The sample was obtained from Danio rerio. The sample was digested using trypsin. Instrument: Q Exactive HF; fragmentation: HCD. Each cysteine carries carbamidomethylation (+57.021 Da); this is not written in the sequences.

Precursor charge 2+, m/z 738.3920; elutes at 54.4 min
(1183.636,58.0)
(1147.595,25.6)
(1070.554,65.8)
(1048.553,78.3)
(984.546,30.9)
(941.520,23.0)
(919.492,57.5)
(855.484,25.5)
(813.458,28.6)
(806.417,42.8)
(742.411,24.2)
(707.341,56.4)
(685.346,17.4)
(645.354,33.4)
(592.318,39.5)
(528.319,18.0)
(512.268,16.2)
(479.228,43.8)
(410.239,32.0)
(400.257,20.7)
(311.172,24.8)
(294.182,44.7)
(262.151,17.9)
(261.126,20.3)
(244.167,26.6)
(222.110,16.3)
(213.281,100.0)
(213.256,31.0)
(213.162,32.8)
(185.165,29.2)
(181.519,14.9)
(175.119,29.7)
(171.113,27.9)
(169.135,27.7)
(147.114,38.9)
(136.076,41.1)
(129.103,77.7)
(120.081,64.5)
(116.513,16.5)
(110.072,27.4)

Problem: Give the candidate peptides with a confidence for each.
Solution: LGGTVELVDIGM(+15.99)QK [99%]

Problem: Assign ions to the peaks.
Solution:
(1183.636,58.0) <?>
(1147.595,25.6) <y10>
(1070.554,65.8) <?>
(1048.553,78.3) <y9>
(984.546,30.9) <?>
(941.520,23.0) <?>
(919.492,57.5) <y8>
(855.484,25.5) <?>
(813.458,28.6) <?>
(806.417,42.8) <y7>
(742.411,24.2) <y7-CH4SO>
(707.341,56.4) <y6>
(685.346,17.4) <?>
(645.354,33.4) <?>
(592.318,39.5) <y5>
(528.319,18.0) <y5-CH4SO>
(512.268,16.2) <?>
(479.228,43.8) <y4>
(410.239,32.0) <b5-H2O>
(400.257,20.7) <?>
(311.172,24.8) <b4-H2O>
(294.182,44.7) <?>
(262.151,17.9) <?>
(261.126,20.3) <?>
(244.167,26.6) <?>
(222.110,16.3) <?>
(213.281,100.0) <?>
(213.256,31.0) <?>
(213.162,32.8) <?>
(185.165,29.2) <?>
(181.519,14.9) <?>
(175.119,29.7) <?>
(171.113,27.9) <b2>
(169.135,27.7) <?>
(147.114,38.9) <y1>
(136.076,41.1) <?>
(129.103,77.7) <y1-H2O>
(120.081,64.5) <?>
(116.513,16.5) <?>
(110.072,27.4) <?>

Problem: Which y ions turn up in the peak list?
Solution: y1, y4, y5, y6, y7, y8, y9 and y10.